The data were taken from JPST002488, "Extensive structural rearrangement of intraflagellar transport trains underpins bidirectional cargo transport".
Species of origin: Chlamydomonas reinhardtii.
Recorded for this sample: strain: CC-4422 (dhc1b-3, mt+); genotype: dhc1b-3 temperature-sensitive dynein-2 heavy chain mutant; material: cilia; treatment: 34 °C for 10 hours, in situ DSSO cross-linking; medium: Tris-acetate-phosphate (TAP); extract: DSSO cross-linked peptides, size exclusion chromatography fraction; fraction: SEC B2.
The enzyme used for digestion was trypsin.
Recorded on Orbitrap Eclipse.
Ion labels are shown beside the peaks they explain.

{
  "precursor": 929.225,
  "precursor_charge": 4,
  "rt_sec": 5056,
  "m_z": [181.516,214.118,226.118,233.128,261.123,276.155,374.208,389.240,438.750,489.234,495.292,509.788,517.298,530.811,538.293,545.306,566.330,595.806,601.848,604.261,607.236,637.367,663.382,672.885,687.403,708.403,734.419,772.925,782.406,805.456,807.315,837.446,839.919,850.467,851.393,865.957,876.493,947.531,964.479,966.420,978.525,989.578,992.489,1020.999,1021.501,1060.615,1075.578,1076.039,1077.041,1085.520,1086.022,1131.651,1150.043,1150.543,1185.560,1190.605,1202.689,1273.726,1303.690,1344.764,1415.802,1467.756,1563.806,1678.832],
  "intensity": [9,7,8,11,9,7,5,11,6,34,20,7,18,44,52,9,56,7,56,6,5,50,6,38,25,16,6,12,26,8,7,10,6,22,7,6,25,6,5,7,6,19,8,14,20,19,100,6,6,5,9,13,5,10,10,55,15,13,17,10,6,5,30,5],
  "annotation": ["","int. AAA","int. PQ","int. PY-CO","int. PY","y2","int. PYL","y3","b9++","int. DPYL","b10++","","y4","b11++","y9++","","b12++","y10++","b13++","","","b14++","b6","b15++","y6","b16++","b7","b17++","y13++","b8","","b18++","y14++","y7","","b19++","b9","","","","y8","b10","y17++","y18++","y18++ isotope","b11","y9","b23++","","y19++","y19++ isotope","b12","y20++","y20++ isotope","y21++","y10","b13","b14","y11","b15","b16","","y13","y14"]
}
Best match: EALLHVAAALAAAAAAEEGGFTDPYLDPQYGIQLEK
Estimated probability: 95%
Runners-up: none
Elemental formula: C168H257N41O54; Explained intensity: 93%; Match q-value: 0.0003; From protein: adenylate kinase (CHLRE_06g249900v5, A8HYW3); Protein positions: 1187-1222; Organism: Chlamydomonas reinhardtii